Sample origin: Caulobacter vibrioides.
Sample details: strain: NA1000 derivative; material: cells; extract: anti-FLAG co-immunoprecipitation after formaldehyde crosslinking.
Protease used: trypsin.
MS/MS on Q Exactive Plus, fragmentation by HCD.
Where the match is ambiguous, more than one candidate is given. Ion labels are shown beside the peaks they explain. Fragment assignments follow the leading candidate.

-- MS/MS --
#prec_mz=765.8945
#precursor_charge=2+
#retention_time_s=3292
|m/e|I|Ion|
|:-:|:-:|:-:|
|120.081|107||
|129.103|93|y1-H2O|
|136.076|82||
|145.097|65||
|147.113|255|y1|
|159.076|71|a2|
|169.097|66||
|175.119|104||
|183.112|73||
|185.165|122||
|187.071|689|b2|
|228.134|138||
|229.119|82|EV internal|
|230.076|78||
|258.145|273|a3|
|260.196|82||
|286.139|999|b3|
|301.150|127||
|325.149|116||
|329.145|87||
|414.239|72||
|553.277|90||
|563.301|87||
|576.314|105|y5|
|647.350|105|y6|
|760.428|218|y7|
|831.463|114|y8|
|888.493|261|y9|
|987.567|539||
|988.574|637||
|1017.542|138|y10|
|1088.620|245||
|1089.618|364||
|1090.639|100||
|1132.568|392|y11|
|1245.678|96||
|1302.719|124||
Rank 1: GEVIDEGALANMLAK (confident)
Modifications: none; Chemical formula: C65H111N17O23S; Share of listed intensity explained: 51%; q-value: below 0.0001; From protein: Gluconate 2-dehydrogenase/glyoxylate reductase/hydroxypyruvate reductase (CCNA_03838, A0A0H3CE75); Species: Caulobacter vibrioides; Observed mass: 1529.774 Da; Residues whose order the peaks leave open: G1-E2, N11-A14